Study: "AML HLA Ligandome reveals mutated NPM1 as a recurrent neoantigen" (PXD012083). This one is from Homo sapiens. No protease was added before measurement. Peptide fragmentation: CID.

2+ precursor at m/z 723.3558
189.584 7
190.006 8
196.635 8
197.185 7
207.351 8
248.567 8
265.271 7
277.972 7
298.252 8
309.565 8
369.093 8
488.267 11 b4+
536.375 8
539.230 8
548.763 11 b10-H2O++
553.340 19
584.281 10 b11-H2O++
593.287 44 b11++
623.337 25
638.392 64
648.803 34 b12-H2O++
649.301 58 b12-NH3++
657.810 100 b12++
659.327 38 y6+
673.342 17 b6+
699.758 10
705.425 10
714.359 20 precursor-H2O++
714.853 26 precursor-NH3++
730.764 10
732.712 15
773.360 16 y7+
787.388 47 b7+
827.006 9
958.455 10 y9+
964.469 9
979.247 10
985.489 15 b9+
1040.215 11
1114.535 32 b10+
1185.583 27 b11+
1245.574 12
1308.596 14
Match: MRSLGQNPTEAEL (0.99)
Chemical formula: C59H100N18O22S; Theoretical neutral mass: 1444.6980 Da; Precursor error: -0.7 ppm; Intensity explained: 62%; Backbone bonds with an ion: 7 of 12; Observed mass: 1444.697 Da